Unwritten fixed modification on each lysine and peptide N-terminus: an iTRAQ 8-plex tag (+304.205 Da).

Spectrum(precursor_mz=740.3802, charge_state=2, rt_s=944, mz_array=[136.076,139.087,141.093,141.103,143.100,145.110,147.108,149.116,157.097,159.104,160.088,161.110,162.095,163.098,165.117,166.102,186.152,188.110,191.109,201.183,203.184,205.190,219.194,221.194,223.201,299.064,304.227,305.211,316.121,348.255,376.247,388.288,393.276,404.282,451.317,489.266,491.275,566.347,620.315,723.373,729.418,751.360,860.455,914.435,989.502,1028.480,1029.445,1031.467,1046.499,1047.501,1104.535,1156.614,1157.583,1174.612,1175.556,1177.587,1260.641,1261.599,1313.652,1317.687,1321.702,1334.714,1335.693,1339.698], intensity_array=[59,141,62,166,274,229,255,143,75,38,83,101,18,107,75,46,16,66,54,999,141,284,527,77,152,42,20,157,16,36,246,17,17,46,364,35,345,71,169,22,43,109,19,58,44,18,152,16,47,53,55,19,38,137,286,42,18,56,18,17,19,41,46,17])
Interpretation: ADEMYDK
Probability: 99%
Calculated mass: 1478.7537 Da; Error: -5.3 ppm; Share of listed intensity explained: 27%; Bond coverage: 6 of 6; Neutral mass: 1478.746 Da
Peak identities: 136.08 is Imm-Y | 305.21 is intact tag | 348.26 is a1 | 376.25 is b1 | 451.32 is y1 | 491.28 is b2 | 566.35 is y2 | 620.32 is b3 | 729.42 is y3 | 751.36 is b4 | 860.46 is y4 | 914.44 is b5 | 989.50 is y5 | 1029.45 is b6 | 1104.54 is y6

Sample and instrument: Origin (species): Acanthochromis polyacanthus. Sample details: material: whole brain; time: juvenile, 5 weeks old; extract: protein, tryptic peptides, SCX fractionated; mixed channels: control and elevated CO2 (short-term, long-term, inter-generational) for sensitive and tolerant parental phenotypes. The enzyme used for digestion was trypsin. Measured on Q Exactive HF.